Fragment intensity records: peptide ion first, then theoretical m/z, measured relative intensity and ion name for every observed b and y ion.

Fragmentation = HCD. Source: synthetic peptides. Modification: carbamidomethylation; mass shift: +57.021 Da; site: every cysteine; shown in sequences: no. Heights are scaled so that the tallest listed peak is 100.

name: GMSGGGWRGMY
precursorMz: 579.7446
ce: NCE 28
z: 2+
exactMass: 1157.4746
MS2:
mz[182.081]=33 y1, mz[189.069]=31 b2, mz[276.101]=12 b3, mz[313.122]=2 y2, mz[333.123]=1 b4, mz[370.143]=1 y3, mz[385.176]=1 y6^2, mz[390.144]=2 b5, mz[395.177]=3 b8^2, mz[413.687]=5 y7^2,
mz[423.687]=1 b9^2, mz[442.198]=8 y8^2, mz[485.714]=18 y9^2, mz[489.208]=2 b10^2, mz[526.244]=7 y4, mz[551.234]=2 y10^2, mz[712.324]=10 y5, mz[769.345]=19 y6, mz[789.346]=17 b8, mz[826.366]=32 y7,
mz[846.368]=4 b9, mz[883.388]=55 y8, mz[970.420]=100 y9, mz[977.408]=13 b10

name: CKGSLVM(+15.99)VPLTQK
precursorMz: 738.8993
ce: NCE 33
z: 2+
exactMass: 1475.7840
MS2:
mz[147.113]=16 y1, mz[275.171]=13 y2, mz[289.133]=32 b2, mz[346.154]=10 b3, mz[376.219]=29 y3, mz[396.691]=3 b7^2, mz[433.186]=8 b4, mz[446.225]=2 b8^2, mz[489.303]=4 y4, mz[494.751]=2 b9^2,
mz[546.270]=12 b5, mz[586.356]=100 y5, mz[645.339]=13 b6, mz[658.884]=10 y12^2, mz[685.424]=15 y6, mz[792.374]=7 b7, mz[832.460]=14 y7, mz[891.443]=18 b8, mz[931.528]=14 y8, mz[1044.612]=7 y9,
mz[1101.579]=3 b10, mz[1131.644]=5 y10, mz[1188.666]=27 y11, mz[1202.627]=3 b11, mz[1330.686]=2 b12

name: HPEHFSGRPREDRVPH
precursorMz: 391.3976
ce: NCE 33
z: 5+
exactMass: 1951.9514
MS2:
mz[156.077]=83 y1, mz[235.119]=77 b2, mz[251.114]=16 b4^2, mz[253.130]=46 y2, mz[254.653]=9 y4^2, mz[312.167]=18 y5^2, mz[352.198]=5 y3, mz[364.162]=39 b3, mz[401.204]=6 b10^3, mz[406.887]=5 y10^3,
mz[435.897]=42 y11^3, mz[444.218]=4 b11^3, mz[454.738]=18 y7^2, mz[482.560]=3 b12^3, mz[484.920]=100 y12^3, mz[501.220]=18 b4, mz[503.265]=17 y8^2, mz[508.299]=17 y4, mz[530.606]=67 y13^3, mz[567.617]=21 b14^3,
mz[573.620]=66 y14^3, mz[601.302]=21 b10^2, mz[623.326]=10 y5, mz[653.342]=19 y11^2, mz[726.876]=24 y12^2, mz[752.369]=6 y6

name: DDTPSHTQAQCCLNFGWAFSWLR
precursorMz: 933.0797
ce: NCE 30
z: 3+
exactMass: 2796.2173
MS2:
mz[175.119]=25 y1, mz[231.061]=6 b2, mz[288.203]=11 y2, mz[332.109]=6 b3, mz[474.282]=11 y3, mz[477.202]=4 b9^2, mz[541.231]=7 b10^2, mz[561.314]=27 y4, mz[621.246]=4 b11^2, mz[708.383]=35 y5,
mz[754.300]=6 b7, mz[779.420]=77 y6, mz[882.359]=14 b8, mz[888.359]=11 b15^2, mz[953.396]=19 b9, mz[965.499]=37 y7, mz[1022.521]=100 y8, mz[1081.454]=30 b10, mz[1169.589]=44 y9, mz[1241.485]=10 b11,
mz[1283.632]=36 y10, mz[1396.716]=13 y11, mz[1401.516]=5 b12

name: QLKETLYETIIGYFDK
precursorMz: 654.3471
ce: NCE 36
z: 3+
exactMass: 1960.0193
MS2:
mz[147.113]=25 y1, mz[242.150]=5 b2, mz[262.140]=48 y2, mz[409.208]=53 y3, mz[499.287]=3 b4, mz[503.266]=2 b8^2, mz[572.271]=25 y4, mz[600.335]=8 b5, mz[629.293]=100 y5, mz[713.419]=22 b6,
mz[742.377]=98 y6, mz[855.461]=23 y7, mz[860.446]=3 y14^2, mz[876.483]=7 b7, mz[956.509]=24 y8, mz[1005.525]=2 b8, mz[1085.551]=8 y9, mz[1106.573]=2 b9, mz[1248.615]=2 y10

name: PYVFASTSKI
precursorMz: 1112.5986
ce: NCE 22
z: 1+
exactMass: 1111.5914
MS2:
mz[360.192]=8 b3, mz[448.277]=5 y4, mz[535.309]=20 y5, mz[578.297]=19 b5, mz[606.346]=14 y6, mz[665.329]=18 b6, mz[753.414]=24 y7, mz[766.377]=14 b7, mz[852.483]=9 y8, mz[853.409]=21 b8,
mz[981.504]=100 b9

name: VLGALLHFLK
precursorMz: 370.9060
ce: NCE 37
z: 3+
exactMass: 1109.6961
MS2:
mz[147.113]=100 y1, mz[213.160]=16 b2, mz[260.197]=38 y2, mz[272.666]=24 y4^2, mz[329.208]=10 y5^2, mz[385.750]=5 y6^2, mz[407.265]=97 y3, mz[544.324]=81 y4, mz[657.408]=47 y5, mz[770.492]=15 y6,
mz[841.529]=5 y7, mz[898.551]=9 y8